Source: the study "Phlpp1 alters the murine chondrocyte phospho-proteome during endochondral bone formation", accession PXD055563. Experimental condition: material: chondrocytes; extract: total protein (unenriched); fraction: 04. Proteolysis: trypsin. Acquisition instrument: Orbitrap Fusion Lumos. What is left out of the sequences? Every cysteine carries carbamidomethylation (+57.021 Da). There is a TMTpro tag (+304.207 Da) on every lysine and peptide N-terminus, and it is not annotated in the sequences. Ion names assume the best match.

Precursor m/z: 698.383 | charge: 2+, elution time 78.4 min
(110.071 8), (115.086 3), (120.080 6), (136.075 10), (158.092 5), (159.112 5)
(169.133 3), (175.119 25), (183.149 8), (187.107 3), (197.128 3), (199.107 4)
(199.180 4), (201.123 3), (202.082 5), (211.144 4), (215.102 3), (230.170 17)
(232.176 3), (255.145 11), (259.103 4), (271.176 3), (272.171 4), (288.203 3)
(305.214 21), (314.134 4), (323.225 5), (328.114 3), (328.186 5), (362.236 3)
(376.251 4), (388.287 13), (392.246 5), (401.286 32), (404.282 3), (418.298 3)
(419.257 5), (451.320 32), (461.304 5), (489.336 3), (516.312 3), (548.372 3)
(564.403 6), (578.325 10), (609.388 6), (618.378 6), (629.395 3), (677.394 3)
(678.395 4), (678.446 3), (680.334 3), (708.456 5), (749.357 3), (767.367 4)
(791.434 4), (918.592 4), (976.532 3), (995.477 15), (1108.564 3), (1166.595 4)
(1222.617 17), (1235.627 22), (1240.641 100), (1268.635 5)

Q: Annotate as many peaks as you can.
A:
| m/z | ion |
|---|---|
| 401.286 | y_3 |
| 175.119 | y_1 |
| 305.214 | tag ion |
| 995.477 | b_7 |
| 158.092 | y_1-NH3 |
| 767.367 | b_5 |
| 516.312 | y_4 |
| 629.395 | y_5 |
| 362.236 | b_1 |
| 288.203 | y_2 |
| 749.357 | b_5-H2O |
| 680.334 | b_4 |
| 1108.564 | b_8 |
| 271.176 | y_2-NH3 |

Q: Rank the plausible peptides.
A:
#1 GCGTSLDLLR (confidence 0.98)

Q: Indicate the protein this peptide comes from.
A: Large ribosomal subunit protein uL15m (Mrpl15, Q9CPR5), residues 7 to 16.